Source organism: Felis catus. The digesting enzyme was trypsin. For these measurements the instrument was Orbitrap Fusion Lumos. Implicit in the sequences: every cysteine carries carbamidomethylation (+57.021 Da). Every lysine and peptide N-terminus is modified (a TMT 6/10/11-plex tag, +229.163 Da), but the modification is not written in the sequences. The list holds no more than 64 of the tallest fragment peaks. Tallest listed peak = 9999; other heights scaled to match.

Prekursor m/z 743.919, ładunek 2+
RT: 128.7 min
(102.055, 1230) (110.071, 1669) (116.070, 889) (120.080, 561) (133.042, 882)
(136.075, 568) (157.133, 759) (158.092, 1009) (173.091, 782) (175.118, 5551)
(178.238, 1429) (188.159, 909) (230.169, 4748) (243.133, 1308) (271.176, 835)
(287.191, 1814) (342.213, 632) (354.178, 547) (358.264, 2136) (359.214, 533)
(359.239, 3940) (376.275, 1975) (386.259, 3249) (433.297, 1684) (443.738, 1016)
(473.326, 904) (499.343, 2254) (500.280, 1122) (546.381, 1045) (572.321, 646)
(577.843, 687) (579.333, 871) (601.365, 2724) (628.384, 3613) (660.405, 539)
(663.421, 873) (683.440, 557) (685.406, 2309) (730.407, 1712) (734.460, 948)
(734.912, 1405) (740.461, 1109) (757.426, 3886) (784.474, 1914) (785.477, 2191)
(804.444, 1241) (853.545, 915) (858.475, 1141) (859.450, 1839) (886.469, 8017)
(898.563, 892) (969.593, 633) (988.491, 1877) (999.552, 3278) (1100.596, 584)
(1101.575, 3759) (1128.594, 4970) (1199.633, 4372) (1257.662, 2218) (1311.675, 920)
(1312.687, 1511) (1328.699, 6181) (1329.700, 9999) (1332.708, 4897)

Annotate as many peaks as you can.
y1: 175.118
y3: 359.239
y5: 601.365
y6: 730.407
y7: 859.450
y8: 988.491
y9: 1101.575
b1: 287.191
b2: 386.259
b3: 499.343
b4: 628.384
b5: 757.426
b6: 886.469
b7: 999.552
b8: 1128.594
b9: 1199.633
y1-NH3: 158.092
y2-NH3: 271.176
y3-NH3: 342.213
a2: 358.264
a6: 858.475
a8: 1100.596
prec-H2O^2: 734.912
int. LE: 243.133
immonium E: 102.055
tag ion: 230.169

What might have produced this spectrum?
GVLEEELEAIR
Certainty: 99%

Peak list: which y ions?
y1, y3, y5, y6, y7, y8 and y9.

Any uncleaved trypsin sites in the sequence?
Zero missed sites.

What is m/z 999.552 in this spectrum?
The annotation at m/z 999.552 is b7, which stands for the first 7 residues (GVLEEEL), charge 1+.